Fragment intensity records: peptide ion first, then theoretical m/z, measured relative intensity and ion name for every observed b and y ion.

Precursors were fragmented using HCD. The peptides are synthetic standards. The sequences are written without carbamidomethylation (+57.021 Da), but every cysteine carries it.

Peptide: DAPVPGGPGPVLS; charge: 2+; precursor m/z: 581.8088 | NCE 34
1) 106.0499=321 "y1"
2) 187.0713=161 "b2"
3) 219.1339=531 "y2"
4) 284.1241=999 "b3"
5) 383.1925=254 "b4"
6) 415.2551=62 "y4"
7) 472.2766=19 "y5"
8) 480.2453=61 "b5"
9) 537.2667=19 "b6"
10) 569.3293=146 "y6"
11) 594.2882=46 "b7"
12) 626.3508=106 "y7"
13) 748.3624=122 "b9"
14) 780.4250=839 "y9"
15) 944.4836=200 "b11"

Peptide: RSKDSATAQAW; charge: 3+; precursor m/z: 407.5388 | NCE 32
1) 205.0972=999 "y1"
2) 244.1348=46 "b4++"
3) 244.1404=46 "b2"
4) 276.1343=246 "y2"
5) 323.1694=57 "b6++"
6) 373.6932=97 "b7++"
7) 409.2118=250 "b8++"
8) 473.2411=133 "b9++"
9) 487.2623=220 "b4"
10) 574.2944=118 "b5"
11) 645.3315=238 "b6"
12) 746.3792=108 "b7"
13) 817.4163=332 "b8"

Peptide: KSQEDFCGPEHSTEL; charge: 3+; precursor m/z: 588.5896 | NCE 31
1) 132.1019=999 "y1"
2) 216.1343=45 "b2"
3) 261.1445=40 "y2"
4) 294.6348=39 "b5++"
5) 344.1928=79 "b3"
6) 368.1690=58 "b6++"
7) 406.6929=51 "y7++"
8) 435.2036=12 "y8++"
9) 473.2354=100 "b4"
10) 515.2189=26 "y9++"
11) 586.2831=88 "y5"
12) 588.2624=850 "b5"
13) 658.2722=321 "b11++"
14) 701.7883=199 "b12++"
15) 715.3257=12 "y6"
16) 735.3308=522 "b6"
17) 752.3121=246 "b13++"
18) 812.3785=162 "y7"
19) 816.8334=801 "b14++"
20) 869.4000=378 "y8"
21) 895.3615=91 "b7"
22) 952.3829=79 "b8"
23) 1029.4305=46 "y9"
24) 1178.4783=113 "b10"